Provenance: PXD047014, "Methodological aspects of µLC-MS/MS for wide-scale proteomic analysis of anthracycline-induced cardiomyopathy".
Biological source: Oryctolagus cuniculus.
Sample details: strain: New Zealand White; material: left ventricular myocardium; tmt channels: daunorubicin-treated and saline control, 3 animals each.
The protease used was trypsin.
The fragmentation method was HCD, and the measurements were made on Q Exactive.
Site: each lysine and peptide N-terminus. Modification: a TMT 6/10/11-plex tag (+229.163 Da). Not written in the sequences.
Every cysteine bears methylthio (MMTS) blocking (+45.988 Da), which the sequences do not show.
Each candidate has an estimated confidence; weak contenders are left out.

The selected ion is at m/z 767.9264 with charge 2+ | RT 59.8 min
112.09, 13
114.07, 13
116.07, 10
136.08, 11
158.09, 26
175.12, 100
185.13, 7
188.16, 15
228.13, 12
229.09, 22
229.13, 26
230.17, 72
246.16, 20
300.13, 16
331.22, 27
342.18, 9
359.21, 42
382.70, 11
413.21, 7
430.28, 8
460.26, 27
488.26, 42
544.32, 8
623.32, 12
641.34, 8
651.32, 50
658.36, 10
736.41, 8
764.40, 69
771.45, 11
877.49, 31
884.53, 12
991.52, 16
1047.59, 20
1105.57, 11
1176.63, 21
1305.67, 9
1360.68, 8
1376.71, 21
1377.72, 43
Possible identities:
1) EEYLLNNAIAR (99%)
Formula: C65[13C]4H112N17[15N]O21; Theoretical neutral mass: 1533.8354 Da; Intensity explained: 83%; Backbone bonds with an ion: 9 of 10; Protein: 3-hydroxyisobutyryl-CoA hydrolase (HIBCH, A0A5F9C9G5); Protein positions: 120-130
Fragment assignments: y1 175.12, cleaved tag 230.17, b4 764.40, b3 651.32, b1 359.21, b2 488.26, b5 877.49, a1 331.22, a2 460.26, y2-NH3 229.13, y1-NH3 158.09, int NN 229.09, y2 246.16, y9 1047.59, b6 991.52, int NNA 300.13, imm. R-NH3 112.09, a3 623.32, int LN 228.13, y8 884.53, imm. Y 136.08, y7 771.45, b7 1105.57, y6 658.36, int LNN 342.18, y4 430.28, a4 736.41, y5 544.32, y6-NH3 641.34, int LNNA 413.21, int AI 185.13